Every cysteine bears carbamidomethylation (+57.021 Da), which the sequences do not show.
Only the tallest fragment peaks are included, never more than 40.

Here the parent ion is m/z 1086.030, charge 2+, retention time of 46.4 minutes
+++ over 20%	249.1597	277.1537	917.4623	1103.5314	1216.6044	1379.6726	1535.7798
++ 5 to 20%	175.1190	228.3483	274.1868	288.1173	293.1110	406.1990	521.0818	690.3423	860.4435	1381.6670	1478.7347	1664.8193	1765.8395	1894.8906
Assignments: 175.12 is y1 +R, 274.19 is y2 +V, 690.34 is y6, 860.44 is y8 +GL, 917.46 is y9 +G, 1103.53 is y11 +GE, 1216.60 is y12 +L, 1379.67 is y13 +Y, 1478.73 is y14 +V, 1535.78 is y15 +G, 1664.82 is y16 +E, 1765.84 is y17 +T, 1894.89 is y18 +E, 277.15 is b2 +IY, 406.20 is b3 +E, 249.16 is a2, 288.12 is int. TEG, 293.11 is int. YE
Interpretation: IYETEGVYLGEGGLSAEEVR (prob. 0.99)
Formula: C95H147N23O35; Monoisotopic mass: 2170.0430 Da; From protein: Short-chain alcohol dehydrogenase (CCNA_02178, A0A0H3C9R0); Location: 250-269; Species: Caulobacter vibrioides; Precursor neutral mass: 2170.045 Da; Order taken from the database: I1-Y2, G10-E11, G13-L14, S15-E18

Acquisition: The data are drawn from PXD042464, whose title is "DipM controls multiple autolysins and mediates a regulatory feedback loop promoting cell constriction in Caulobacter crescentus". The sample originates from Caulobacter vibrioides. Sample conditions: strain: NA1000 derivative; material: cells; extract: anti-FLAG co-immunoprecipitation after formaldehyde crosslinking. Enzyme: trypsin. MS/MS on Q Exactive Plus, fragmentation by HCD.